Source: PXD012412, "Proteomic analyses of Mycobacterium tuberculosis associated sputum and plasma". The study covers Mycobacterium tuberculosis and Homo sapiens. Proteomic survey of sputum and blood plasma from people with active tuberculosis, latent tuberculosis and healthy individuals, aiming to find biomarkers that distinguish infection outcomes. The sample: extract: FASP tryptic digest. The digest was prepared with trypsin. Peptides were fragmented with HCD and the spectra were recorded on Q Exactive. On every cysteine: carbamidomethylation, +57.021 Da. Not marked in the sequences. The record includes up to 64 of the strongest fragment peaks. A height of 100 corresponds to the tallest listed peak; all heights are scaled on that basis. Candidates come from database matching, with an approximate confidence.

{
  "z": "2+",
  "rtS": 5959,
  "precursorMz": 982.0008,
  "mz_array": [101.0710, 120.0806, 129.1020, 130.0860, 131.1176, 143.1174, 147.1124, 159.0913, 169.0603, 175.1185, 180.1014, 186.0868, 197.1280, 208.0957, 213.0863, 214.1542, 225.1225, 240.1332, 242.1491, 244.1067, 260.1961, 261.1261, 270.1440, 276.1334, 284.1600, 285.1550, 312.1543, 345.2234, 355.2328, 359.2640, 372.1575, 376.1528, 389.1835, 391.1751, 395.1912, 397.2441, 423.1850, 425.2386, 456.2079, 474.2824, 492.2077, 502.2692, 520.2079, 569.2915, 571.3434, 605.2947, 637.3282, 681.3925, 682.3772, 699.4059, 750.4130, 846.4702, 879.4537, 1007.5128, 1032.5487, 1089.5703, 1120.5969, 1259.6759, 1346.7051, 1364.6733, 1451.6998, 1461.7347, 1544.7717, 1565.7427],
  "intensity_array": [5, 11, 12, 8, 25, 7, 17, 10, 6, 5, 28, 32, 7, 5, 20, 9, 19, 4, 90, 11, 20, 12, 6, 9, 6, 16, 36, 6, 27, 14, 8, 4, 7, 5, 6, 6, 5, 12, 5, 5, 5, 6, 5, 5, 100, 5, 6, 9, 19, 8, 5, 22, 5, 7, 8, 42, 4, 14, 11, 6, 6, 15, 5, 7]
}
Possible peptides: {"IQLM[Oxidation]N[Deamidated]SGIGWFQPDVLK": "secure, 99%"}
Modifications: oxidation on M4 and deamidation on N5
Molecular formula: C90H139N21O26S
Precursor error: -2.6 ppm
Share of listed intensity explained: 71%
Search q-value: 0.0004
From protein: BPI fold-containing family B member 1 (BPIFB1, Q8TDL5)
Assignments:
imm Q: 101.0710
imm F: 120.0806
y1-H2O: 129.1020
y1-NH3: 130.0860
y1: 147.1124
imm W: 159.0913
int. PD: 213.0863
a2: 214.1542
b2-NH3: 225.1225
b2: 242.1491
int. GW: 244.1067
y2: 260.1961
int. LM[Oxidation]: 261.1261
int. FQ: 276.1334
int. PDV: 312.1543
b3: 355.2328
y3: 359.2640
int. LM[Oxidation]N[Deamidated]: 376.1528
int. QLM[Oxidation]: 389.1835
int. GWF: 391.1751
int. PDVL: 425.2386
b4: 502.2692
y5: 571.3434
y6-H2O: 681.3925
y6-NH3: 682.3772
y6: 699.4059
y7: 846.4702
y8: 1032.5487
y9: 1089.5703
y11: 1259.6759
y12: 1346.7051
y13: 1461.7347
y14-CH4SO: 1544.7717